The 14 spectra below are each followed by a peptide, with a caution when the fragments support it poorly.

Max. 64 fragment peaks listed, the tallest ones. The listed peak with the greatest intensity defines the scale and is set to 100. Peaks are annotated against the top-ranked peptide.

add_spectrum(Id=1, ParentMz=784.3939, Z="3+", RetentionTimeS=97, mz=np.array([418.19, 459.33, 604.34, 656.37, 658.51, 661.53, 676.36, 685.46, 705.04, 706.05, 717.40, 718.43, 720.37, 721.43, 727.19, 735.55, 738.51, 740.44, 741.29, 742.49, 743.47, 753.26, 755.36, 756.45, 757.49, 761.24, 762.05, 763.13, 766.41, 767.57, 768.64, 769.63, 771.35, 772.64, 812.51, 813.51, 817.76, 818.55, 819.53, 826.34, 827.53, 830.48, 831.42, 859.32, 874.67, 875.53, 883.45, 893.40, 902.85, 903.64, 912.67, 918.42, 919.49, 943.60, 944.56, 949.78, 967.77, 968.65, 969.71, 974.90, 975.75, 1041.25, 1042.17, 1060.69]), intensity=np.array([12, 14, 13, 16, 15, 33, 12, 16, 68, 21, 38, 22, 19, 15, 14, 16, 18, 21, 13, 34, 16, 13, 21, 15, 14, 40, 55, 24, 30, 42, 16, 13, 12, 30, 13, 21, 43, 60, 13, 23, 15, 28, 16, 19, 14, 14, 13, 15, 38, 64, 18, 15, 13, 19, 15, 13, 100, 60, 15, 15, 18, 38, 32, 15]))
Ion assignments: y13++ at 661.53 | y14++ at 705.04 | y15++ at 761.24 | y16++ at 817.76 | y17++ at 874.67 | y18++ at 902.85 | y19++ at 967.77 | y20++ at 1041.25 | b3+ at 418.19 | b5+ at 604.34 | b6+ at 717.40 | b7+ at 830.48 | b8+ at 943.60 | y8-H2O+ at 766.41 | b7-H2O+ at 812.51 | b6+ isotope at 718.43 | b7+ isotope at 831.42
Possible peptides:
#1 (+42.01)-DLFEGLLISDVEGHPSPGVAEK, 0.35
#2 something unlisted, 0.65

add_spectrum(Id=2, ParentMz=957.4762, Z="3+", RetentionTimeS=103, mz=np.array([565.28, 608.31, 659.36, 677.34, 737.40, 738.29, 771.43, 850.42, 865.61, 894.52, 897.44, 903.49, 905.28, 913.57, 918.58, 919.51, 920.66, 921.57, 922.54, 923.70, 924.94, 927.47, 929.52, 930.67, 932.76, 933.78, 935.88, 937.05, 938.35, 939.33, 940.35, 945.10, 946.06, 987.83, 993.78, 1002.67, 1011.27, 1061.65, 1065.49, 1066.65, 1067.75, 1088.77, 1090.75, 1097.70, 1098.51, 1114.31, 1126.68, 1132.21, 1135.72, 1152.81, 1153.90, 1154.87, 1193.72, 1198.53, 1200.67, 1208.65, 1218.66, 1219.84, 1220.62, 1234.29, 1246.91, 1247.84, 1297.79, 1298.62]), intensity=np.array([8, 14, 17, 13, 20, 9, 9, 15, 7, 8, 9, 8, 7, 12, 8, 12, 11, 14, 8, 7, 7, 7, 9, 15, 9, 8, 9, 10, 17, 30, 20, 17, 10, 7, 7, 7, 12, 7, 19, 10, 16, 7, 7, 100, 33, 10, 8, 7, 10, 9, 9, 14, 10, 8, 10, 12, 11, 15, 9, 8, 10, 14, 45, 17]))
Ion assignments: y5+ at 608.31 | y6+ at 737.40 | y7+ at 850.42 | y9+ at 1065.49 | y10+ at 1208.65 | y18++ at 1097.70 | y20++ at 1218.66 | y22++ at 1297.79 | y22+++ at 865.61 | b6+ at 677.34 | b15++ at 903.49 | b17++ at 1011.27 | b18++ at 1067.75 | b19++ at 1132.21 | b6-H2O+ at 659.36 | b15-H2O++ at 894.52 | y6+ isotope at 738.29 | y9+ isotope at 1066.65
Possible peptides:
#1 LYTGEIPLFSHYQIE(+14.02)SQIESAFQR, 0.40
#2 something unlisted, 0.60

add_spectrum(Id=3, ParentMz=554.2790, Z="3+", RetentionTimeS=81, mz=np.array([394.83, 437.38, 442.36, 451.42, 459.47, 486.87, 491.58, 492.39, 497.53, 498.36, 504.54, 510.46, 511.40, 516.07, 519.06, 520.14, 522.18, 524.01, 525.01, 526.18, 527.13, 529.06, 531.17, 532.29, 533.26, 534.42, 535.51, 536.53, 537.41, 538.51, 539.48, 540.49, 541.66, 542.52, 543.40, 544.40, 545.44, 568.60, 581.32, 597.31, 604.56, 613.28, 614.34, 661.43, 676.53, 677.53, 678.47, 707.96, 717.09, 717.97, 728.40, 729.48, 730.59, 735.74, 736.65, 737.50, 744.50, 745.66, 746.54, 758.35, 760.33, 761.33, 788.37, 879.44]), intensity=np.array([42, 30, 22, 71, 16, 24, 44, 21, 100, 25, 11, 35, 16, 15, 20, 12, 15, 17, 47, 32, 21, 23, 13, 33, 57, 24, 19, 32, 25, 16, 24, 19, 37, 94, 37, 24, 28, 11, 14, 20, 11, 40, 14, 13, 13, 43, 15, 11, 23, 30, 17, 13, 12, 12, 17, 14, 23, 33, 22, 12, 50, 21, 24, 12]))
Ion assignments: none made
Possible peptides: unassigned

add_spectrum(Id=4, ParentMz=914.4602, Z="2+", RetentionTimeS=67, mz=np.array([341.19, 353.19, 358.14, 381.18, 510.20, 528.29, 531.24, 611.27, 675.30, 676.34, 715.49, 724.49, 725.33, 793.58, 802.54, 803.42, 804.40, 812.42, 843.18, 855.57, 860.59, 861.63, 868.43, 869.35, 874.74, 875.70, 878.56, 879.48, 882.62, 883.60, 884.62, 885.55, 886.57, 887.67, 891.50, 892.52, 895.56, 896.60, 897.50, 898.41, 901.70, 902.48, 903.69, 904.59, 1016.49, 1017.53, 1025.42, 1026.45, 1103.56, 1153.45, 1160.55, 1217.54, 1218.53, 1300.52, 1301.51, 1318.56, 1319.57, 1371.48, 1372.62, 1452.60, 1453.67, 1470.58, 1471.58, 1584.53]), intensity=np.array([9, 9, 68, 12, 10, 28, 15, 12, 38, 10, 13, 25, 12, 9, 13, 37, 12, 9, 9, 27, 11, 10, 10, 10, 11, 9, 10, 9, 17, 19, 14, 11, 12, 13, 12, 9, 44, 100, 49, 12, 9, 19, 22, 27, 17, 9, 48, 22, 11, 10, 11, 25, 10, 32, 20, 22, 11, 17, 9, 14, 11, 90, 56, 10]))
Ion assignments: none made
Possible peptides: unidentified

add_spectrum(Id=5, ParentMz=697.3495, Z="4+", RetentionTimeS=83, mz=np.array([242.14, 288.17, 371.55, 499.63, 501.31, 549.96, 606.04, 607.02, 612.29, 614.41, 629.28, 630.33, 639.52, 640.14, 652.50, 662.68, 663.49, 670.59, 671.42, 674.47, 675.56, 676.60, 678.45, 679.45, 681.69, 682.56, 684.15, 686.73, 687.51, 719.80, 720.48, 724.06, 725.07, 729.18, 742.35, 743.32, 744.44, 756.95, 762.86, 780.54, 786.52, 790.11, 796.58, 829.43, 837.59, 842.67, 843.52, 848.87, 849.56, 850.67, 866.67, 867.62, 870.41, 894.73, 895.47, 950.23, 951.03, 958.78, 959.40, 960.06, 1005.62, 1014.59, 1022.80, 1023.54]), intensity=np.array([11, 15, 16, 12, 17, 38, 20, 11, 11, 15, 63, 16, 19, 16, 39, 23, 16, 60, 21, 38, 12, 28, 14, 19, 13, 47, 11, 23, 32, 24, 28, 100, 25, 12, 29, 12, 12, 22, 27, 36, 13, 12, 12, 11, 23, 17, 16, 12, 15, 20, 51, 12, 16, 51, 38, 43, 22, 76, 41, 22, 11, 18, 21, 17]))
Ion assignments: y2+ at 288.17 | y10++ at 674.47 | y11++ at 724.06 | y12++ at 780.54 | y13++ at 837.59 | y14++ at 894.73 | y15++ at 958.78 | y16+++ at 682.56 | b2+ at 242.14 | b4+ at 501.31 | b5+ at 629.28 | b6+ at 742.35 | b7+ at 870.41 | b11++ at 670.59 | b12++ at 720.48 | b5-NH3+ at 612.29 | b14-H2O++ at 866.67 | b5+ isotope at 630.33 | b6+ isotope at 743.32
Possible peptides:
#1 LQMQQLQQN(+0.98)NIVYFDLDKYDIR, 0.45
#2 LQMQQLQQNN(+0.98)IVYFDLDKYDIR, 0.30
#3 LQMQQLQQ(+0.98)NNIVYFDLDKYDIR, 0.15

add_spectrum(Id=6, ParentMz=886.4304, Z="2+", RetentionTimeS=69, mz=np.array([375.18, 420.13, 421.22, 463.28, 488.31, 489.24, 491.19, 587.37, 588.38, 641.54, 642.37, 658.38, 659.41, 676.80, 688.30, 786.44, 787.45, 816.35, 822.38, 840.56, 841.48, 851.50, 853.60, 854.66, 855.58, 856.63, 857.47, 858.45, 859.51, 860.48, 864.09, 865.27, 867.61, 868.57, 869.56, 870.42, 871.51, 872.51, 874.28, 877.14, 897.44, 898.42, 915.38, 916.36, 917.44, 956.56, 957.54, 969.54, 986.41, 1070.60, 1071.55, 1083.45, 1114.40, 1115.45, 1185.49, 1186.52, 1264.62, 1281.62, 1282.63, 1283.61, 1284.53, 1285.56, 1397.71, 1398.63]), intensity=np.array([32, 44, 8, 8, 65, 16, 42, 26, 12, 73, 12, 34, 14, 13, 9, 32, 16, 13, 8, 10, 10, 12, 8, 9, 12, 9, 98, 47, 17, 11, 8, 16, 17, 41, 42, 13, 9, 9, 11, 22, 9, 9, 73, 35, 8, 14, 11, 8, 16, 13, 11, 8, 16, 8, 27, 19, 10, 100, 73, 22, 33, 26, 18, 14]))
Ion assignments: y3+ at 375.18 | y4+ at 488.31 | y5+ at 587.37 | y6+ at 658.38 | y7+ at 786.44 | y8+ at 857.47 | y9+ at 956.56 | y10+ at 1070.60 | y12+ at 1281.62 | y12++ at 641.54 | b3+ at 420.13 | b4+ at 491.19 | b7+ at 816.35 | b8+ at 915.38 | b9+ at 986.41 | b10+ at 1114.40 | b11+ at 1185.49 | b12+ at 1284.53 | b13+ at 1397.71 | y12-NH3+ at 1264.62 | b8-H2O+ at 897.44 | b8-NH3+ at 898.42 | a4+ at 463.28 | b3+ isotope at 421.22 | y4+ isotope at 489.24 | y5+ isotope at 588.38 | y6+ isotope at 659.41 | y7+ isotope at 787.45 | y8+ isotope at 858.45 | b8+ isotope at 916.36 | y9+ isotope at 957.54 | y10+ isotope at 1071.55 | b10+ isotope at 1115.45 | b11+ isotope at 1186.52 | y12+ isotope at 1282.63 | b12+ isotope at 1285.56 | b13+ isotope at 1398.63
Possible peptides:
#1 (+26.02)-YDDAPNNVAQAVIEAR, 0.85
#2 something unlisted, 0.15
PTMs: an acetaldehyde adduct on the N-terminus
Mass error: -4.2 ppm
Intensity explained: 75%
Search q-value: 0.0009

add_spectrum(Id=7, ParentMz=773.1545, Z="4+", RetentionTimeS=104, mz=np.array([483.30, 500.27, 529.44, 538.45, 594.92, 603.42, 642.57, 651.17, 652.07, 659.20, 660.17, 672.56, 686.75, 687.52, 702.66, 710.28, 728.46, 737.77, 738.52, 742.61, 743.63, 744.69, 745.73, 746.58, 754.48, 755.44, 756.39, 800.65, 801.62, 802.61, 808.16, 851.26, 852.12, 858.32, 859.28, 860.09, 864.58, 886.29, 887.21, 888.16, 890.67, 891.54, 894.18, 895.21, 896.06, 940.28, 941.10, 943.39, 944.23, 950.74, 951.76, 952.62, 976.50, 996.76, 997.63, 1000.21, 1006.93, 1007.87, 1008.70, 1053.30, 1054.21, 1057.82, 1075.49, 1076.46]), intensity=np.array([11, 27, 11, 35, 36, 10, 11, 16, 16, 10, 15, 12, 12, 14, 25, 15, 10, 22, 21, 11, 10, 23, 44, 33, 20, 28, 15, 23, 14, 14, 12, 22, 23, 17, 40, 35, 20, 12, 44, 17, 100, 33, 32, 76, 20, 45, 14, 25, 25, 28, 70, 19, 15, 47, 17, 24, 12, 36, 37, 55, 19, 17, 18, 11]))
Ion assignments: y14++ at 745.73 | y15++ at 802.61 | y16++ at 859.28 | y17++ at 895.21 | y18++ at 951.76 | y20++ at 1057.82 | b5+ at 500.27 | b6+ at 660.17 | b9+ at 976.50 | b10+ at 1075.49 | b15++ at 800.65 | b20++ at 1053.30 | b10+ isotope at 1076.46
Possible peptides:
#1 ANSNIC(+57.02)TSQVLLANIASLYAVYHGP(+15.99)VGLK, 0.45
#2 ANSNIC(+57.02)TSQVLLANIASLYAVYH(+15.99)GPVGLK, 0.25
#3 something unlisted, 0.30

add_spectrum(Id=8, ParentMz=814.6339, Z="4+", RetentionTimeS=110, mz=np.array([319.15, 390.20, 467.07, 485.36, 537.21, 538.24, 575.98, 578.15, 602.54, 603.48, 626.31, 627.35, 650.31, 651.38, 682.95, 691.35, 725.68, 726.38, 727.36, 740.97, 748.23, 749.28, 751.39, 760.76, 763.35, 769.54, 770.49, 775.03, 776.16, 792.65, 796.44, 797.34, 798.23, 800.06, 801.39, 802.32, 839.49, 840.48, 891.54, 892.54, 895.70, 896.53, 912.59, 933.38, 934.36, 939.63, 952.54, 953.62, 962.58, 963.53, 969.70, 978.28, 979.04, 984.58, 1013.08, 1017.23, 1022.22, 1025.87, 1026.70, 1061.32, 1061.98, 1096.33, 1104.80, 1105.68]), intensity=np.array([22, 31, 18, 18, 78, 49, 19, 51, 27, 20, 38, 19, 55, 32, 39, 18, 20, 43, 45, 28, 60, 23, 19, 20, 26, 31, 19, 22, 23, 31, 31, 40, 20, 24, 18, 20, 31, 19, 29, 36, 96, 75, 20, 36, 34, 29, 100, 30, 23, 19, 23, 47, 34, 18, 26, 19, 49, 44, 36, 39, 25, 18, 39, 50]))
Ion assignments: y6+ at 578.15 | y7+ at 691.35 | y8+ at 748.23 | y10+ at 933.38 | b7+ at 626.31 | b8+ at 727.36 | b10+ at 952.54 | b19++ at 892.54 | b21++ at 984.58 | b23++ at 1105.68 | y9-H2O+ at 801.39 | y9-NH3+ at 802.32 | b6-H2O+ at 537.21 | b7+ isotope at 627.35 | y8+ isotope at 749.28 | b10+ isotope at 953.62
Possible peptides:
#1 AAGEQ(+0.98)PATPQVTAEDASASLAELLNAGLGGSDNE, 0.30
#2 AAGEQPATPQVTAEDASASLAELLNAGLGGSDNE at M+1, 0.15
#3 AAGEQPATPQ(+0.98)VTAEDASASLAELLNAGLGGSDNE, 0.10
#4 something unlisted, 0.45

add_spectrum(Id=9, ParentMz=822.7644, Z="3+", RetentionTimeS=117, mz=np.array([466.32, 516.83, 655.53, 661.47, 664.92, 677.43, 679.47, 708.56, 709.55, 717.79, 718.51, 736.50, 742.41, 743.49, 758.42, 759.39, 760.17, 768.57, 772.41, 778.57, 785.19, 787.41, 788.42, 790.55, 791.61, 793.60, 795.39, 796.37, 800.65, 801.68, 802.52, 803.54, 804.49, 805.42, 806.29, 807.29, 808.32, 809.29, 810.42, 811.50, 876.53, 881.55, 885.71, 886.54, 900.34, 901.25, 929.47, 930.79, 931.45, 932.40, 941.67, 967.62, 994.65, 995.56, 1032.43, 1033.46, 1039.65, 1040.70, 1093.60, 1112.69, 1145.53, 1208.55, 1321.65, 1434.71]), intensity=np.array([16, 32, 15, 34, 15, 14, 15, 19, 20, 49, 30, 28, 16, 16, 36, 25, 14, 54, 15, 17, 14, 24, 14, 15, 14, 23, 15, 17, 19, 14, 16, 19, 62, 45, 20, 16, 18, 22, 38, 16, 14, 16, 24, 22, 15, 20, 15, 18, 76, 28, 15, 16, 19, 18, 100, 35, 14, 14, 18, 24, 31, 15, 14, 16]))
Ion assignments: y8+ at 931.45 | y8++ at 466.32 | y9+ at 1032.43 | y9++ at 516.83 | y10+ at 1145.53 | y14++ at 793.60 | y16++ at 885.71 | y20++ at 1112.69 | b7+ at 810.42 | b8+ at 881.55 | b9+ at 994.65 | b10+ at 1093.60 | b11+ at 1208.55 | b12+ at 1321.65 | b12++ at 661.47 | b13+ at 1434.71 | b13++ at 717.79 | b14++ at 768.57 | b7+ isotope at 811.50 | y8+ isotope at 932.40 | y9+ isotope at 1033.46
Possible peptides:
#1 ELPDELLALVDIITPNE(+14.02)TEAEK, 0.35
#2 ELPDELLALVDIITPNETE(+14.02)AEK, 0.25
#3 ELPDELLALVDIITPNETEAE(+14.02)K, 0.25
#4 something unlisted, 0.15

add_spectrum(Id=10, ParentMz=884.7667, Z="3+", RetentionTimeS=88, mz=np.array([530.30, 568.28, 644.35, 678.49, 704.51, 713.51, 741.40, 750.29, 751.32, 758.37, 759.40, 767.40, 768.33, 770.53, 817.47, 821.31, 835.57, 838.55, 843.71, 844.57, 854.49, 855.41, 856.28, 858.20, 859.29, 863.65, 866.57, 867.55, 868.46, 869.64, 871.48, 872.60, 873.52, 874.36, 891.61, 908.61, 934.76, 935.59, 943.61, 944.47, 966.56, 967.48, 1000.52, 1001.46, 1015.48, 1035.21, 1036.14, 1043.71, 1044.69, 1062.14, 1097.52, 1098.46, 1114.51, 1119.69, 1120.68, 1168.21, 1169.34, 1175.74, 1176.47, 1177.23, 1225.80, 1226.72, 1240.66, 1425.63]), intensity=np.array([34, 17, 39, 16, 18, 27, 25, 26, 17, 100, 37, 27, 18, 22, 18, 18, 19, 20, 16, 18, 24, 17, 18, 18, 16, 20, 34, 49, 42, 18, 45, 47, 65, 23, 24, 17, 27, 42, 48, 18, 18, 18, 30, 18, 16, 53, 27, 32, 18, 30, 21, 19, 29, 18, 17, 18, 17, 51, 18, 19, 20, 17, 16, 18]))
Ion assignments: y4+ at 530.30 | y5+ at 644.35 | y6+ at 758.37 | y7+ at 871.48 | y8+ at 1000.52 | y9+ at 1114.51 | y12++ at 678.49 | y17++ at 943.61 | y19++ at 1043.71 | y22++ at 1177.23 | b8+ at 767.40 | b9+ at 838.55 | b10+ at 966.56 | b15+ at 1425.63 | b15++ at 713.51 | b18++ at 891.61 | b21++ at 1062.14 | b23++ at 1175.74 | y6-NH3+ at 741.40 | y7-NH3+ at 854.49 | y9-NH3+ at 1097.52 | b15-H2O++ at 704.51 | y6+ isotope at 759.40 | y7-NH3+ isotope at 855.41 | y8+ isotope at 1001.46
Possible peptides:
#1 NAND(-18.01)GISIAQTTEGALNEINNNLQR, 0.50
#2 NANDGIS(-18.01)IAQTTEGALNEINNNLQR, 0.20
#3 something unlisted, 0.30

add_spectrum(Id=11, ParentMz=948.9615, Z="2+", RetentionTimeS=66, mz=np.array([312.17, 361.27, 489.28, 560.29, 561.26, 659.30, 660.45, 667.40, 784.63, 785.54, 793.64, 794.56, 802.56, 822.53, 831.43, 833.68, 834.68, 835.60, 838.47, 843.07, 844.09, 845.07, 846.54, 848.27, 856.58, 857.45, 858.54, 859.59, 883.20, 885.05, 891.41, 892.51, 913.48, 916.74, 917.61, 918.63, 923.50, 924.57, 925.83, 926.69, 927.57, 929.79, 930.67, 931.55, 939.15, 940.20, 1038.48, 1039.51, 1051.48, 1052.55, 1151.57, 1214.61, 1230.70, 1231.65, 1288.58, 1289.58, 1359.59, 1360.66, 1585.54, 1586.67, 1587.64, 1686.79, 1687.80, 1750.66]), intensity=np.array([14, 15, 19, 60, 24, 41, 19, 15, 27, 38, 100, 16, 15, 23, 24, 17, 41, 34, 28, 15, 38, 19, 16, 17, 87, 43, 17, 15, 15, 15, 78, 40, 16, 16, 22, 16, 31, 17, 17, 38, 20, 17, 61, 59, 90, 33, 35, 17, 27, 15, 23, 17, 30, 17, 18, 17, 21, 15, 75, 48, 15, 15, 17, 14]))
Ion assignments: none made
Possible peptides: no reliable match

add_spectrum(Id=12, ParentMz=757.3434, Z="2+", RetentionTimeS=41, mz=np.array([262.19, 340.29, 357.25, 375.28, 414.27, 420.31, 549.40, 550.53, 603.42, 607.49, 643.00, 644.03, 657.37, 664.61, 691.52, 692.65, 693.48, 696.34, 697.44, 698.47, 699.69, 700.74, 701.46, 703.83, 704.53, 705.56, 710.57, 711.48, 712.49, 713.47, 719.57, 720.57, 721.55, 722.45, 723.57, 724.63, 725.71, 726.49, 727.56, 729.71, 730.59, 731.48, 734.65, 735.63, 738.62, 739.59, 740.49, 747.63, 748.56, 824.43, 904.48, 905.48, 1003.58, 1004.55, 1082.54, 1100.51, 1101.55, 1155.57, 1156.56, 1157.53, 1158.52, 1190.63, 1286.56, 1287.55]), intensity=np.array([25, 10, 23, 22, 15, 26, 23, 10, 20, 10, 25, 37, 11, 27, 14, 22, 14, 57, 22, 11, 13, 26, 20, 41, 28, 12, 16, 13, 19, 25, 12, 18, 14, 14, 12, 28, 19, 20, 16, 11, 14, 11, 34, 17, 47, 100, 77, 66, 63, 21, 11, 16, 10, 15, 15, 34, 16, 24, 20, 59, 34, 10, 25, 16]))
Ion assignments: y4+ at 420.31 | y5+ at 549.40 | y6+ at 696.34 | y7+ at 824.43 | y9+ at 1100.51 | y10+ at 1157.53 | y11+ at 1286.56 | y11++ at 644.03 | b3+ at 357.25 | b4+ at 414.27 | y9-H2O+ at 1082.54 | y5+ isotope at 550.53 | y6+ isotope at 697.44 | y9+ isotope at 1101.55 | y10+ isotope at 1158.52 | y11+ isotope at 1287.55
Possible peptides:
#1 INEGP(+15.99)YQFESEGK, 0.60
#2 something unlisted, 0.40

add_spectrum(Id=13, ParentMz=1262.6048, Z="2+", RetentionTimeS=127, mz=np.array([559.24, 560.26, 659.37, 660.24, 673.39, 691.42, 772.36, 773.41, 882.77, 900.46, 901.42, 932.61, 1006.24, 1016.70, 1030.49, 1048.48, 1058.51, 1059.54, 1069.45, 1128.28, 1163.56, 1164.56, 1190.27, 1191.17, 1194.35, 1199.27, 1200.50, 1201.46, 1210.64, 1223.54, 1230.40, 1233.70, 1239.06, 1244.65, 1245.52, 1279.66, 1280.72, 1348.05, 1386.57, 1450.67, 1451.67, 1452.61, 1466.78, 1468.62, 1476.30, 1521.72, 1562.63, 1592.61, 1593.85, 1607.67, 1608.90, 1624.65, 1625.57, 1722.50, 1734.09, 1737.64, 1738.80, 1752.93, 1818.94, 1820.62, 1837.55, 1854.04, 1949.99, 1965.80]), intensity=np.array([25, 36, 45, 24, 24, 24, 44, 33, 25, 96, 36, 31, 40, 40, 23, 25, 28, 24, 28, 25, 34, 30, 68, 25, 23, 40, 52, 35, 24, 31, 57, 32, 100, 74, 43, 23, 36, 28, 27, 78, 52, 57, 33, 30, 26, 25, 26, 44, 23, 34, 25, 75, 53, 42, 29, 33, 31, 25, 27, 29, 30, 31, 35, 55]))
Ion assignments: y5+ at 560.26 | y6+ at 659.37 | y7+ at 772.36 | y9+ at 1016.70 | y11+ at 1280.72 | y13+ at 1466.78 | y15+ at 1624.65 | y18+ at 1965.80 | b6+ at 559.24 | b9+ at 900.46 | b11+ at 1058.51 | b13+ at 1244.65 | b17+ at 1752.93 | a11+ at 1030.49 | y6+ isotope at 660.24 | b13+ isotope at 1245.52 | y15+ isotope at 1625.57
Possible peptides:
#1 VDVGSTLVESAGETM(+31.99)DEIVNAVTR, 0.40
#2 something unlisted, 0.60

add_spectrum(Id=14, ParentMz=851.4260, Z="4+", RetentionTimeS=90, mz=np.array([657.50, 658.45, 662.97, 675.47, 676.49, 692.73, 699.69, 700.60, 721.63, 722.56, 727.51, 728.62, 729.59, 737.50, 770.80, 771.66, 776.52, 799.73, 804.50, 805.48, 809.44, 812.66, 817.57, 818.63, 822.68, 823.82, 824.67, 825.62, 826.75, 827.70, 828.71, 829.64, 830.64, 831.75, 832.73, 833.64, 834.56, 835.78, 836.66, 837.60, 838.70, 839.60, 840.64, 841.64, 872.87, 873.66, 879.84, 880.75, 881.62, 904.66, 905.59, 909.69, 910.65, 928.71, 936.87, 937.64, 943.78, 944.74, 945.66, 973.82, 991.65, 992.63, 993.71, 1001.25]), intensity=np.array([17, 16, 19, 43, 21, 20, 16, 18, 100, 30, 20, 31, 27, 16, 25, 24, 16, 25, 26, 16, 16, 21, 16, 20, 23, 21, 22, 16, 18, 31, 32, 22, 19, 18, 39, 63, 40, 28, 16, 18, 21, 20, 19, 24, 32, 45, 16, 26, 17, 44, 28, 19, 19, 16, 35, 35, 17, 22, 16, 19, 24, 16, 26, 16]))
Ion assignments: none made
Possible peptides: unassigned

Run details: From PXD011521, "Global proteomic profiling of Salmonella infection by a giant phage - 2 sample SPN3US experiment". The protein sample was treated with trypsin for digestion. For these measurements the instrument was LTQ Orbitrap Velos. The fragment scans are low resolution (about ±0.5 m/z).